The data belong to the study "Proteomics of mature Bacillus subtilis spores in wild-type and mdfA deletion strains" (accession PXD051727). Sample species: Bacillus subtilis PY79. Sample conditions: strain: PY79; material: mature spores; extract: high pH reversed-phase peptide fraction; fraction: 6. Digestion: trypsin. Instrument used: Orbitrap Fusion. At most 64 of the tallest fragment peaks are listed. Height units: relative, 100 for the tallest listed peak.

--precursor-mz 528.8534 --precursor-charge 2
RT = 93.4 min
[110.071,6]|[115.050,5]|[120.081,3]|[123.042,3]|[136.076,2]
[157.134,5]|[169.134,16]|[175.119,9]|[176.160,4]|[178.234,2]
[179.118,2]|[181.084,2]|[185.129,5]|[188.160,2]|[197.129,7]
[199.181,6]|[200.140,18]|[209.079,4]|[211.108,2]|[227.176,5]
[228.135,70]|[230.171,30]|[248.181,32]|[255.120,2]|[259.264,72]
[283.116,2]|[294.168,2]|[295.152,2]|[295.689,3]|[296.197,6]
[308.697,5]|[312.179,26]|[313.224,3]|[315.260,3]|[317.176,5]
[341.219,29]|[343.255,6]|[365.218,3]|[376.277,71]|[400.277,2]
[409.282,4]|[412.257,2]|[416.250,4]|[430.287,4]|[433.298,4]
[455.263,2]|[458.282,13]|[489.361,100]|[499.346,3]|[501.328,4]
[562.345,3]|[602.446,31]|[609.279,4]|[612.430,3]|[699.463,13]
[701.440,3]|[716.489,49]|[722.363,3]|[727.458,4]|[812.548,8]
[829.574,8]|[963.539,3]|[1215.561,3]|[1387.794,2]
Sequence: NLLNILK(+229.16)
Estimated confidence: possible
Other candidates: NLNLILK(+229.16) (unlikely)
Observed mass: 1055.692 Da
What each peak is, assuming the first: y1+ at 376.277, y2+ at 489.361, y3+ at 602.446, y4+ at 716.489, y5+ at 829.574, b2+ at 228.135, b3+ at 341.219, b4+ at 455.263, y4-NH3+ at 699.463, y5-NH3+ at 812.548, b2-NH3+ at 211.108, a2+ at 200.140, a3+ at 313.224, internal LL-CO at 199.181, internal LL at 227.176, cleaved tag at 230.171